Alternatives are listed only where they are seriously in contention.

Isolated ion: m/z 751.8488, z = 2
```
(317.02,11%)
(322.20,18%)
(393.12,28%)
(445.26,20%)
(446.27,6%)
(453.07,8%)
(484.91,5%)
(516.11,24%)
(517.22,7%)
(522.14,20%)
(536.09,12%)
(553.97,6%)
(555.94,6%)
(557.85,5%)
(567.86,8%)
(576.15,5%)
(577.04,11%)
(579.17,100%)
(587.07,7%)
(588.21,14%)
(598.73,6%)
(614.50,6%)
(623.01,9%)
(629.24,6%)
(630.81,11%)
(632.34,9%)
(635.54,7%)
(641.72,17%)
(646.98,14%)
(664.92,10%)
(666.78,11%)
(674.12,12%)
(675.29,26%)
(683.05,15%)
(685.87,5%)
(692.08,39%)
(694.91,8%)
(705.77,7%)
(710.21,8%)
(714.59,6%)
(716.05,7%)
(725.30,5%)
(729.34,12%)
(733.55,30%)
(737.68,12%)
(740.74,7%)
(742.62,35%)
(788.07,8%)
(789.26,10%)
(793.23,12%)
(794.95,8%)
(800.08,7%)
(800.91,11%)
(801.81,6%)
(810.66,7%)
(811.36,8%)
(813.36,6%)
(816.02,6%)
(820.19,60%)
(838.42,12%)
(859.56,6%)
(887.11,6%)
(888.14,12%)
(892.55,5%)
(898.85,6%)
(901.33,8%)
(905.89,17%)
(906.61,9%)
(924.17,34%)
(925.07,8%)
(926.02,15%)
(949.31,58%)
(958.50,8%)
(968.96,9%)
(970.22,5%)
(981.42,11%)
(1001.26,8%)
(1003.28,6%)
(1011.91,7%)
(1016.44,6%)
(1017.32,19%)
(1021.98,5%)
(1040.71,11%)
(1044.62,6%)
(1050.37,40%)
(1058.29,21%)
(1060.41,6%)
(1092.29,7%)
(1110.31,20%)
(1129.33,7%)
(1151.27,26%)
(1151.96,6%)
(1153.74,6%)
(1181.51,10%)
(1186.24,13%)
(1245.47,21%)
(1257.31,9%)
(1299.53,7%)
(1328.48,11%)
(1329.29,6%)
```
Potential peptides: {"YGMTTEQIGEAFR": "99%"}
PTMs: none
Elemental formula: C65H99N17O22S
Calculated monoisotopic mass: 1501.6871 Da
Cleavages seen: 11 of 12
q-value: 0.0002
Neutral mass: 1501.683 Da
Stretches of unproven order: Y1-G2
Peak labels:
  322.20 y2
  393.12 y3
  522.14 y4
  579.17 y5
  692.08 y6
  820.19 y7
  949.31 y8
  1050.37 y9
  1151.27 y10
  576.15 y10^2+
  641.72 y11^2+
  453.07 b4
  553.97 b5
  683.05 b6
  811.36 b7
  924.17 b8
  981.42 b9
  1110.31 b10
  1181.51 b11
  1328.48 b12
  674.12 y6-H2O
  675.29 y6-NH3
  536.09 b5-H2O
  793.23 b7-H2O
  1092.29 b10-H2O
  742.62 prec-H2O^2+
  925.07 b8 13C
  1329.29 b12 13C

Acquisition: For digestion, trypsin was used. MS2 spectra: CID, acquired on Orbitrap Fusion Lumos. The fragment scans are low resolution (about ±0.5 m/z).